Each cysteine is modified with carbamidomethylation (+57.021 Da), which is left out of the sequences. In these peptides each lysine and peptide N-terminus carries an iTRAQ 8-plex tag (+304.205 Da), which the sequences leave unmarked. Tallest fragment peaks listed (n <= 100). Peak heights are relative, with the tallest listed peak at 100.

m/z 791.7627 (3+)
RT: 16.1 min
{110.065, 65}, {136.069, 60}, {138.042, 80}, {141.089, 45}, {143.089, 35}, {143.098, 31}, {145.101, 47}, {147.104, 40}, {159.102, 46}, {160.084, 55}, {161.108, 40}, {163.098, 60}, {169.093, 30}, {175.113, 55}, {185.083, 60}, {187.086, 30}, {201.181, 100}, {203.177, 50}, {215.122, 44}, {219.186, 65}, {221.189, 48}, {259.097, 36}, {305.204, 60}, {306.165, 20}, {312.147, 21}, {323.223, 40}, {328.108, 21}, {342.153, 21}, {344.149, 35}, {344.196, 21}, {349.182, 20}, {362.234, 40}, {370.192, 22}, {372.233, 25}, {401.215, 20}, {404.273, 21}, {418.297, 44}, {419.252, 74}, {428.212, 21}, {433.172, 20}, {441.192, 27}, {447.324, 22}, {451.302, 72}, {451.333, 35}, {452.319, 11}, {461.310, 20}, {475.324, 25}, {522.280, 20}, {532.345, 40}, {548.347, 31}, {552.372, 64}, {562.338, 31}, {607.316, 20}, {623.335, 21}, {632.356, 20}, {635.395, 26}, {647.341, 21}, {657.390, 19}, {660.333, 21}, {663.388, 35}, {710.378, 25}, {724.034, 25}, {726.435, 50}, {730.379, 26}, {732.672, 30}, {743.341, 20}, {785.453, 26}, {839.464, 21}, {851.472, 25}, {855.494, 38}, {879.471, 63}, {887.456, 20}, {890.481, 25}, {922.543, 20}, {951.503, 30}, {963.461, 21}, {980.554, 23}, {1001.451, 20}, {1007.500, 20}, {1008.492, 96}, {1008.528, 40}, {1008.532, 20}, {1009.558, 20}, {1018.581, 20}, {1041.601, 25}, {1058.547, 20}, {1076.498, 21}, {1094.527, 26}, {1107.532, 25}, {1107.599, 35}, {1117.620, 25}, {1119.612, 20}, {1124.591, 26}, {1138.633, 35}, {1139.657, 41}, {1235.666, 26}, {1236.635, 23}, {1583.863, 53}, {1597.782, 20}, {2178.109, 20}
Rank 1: GLGMSEEVQPSVESSTK (highly likely)
Molecular formula: C86[13C]14H169N25[15N]2O36S
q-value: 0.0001
Protein: AAA+ ATPase domain-containing protein (Ahy_A08g038749, A0A445BUG3)
Location: 206-222
Protein's organism: Arachis hypogaea
Neutral mass: 2372.266 Da
Stretches of unproven order: S5-E6, V8-Q9, S11-V12, T16-K17
Fragment assignments:
| m/z | ion |
|---|---|
| 552.37 | y2 +TK |
| 726.44 | y4 +SS |
| 855.49 | y5 +E |
| 1041.60 | y7 +SV |
| 1138.63 | y8 +P |
| 362.23 | b1 +G |
| 475.32 | b2 +L |
| 532.35 | b3 +G |
| 663.39 | b4 +M |
| 879.47 | b6 +SE |
| 1008.49 | b7 +E |
| 447.32 | a2 |
| 635.40 | a4 |
| 851.47 | a6 |

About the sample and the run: The sample material stems from Arachis hypogaea. The sample: run type: fraction series; material: shell; extract: high-pH reversed-phase peptide fraction; itraq channels: mixed treatment conditions. Protease for the digest: trypsin. MS used: TripleTOF 5600.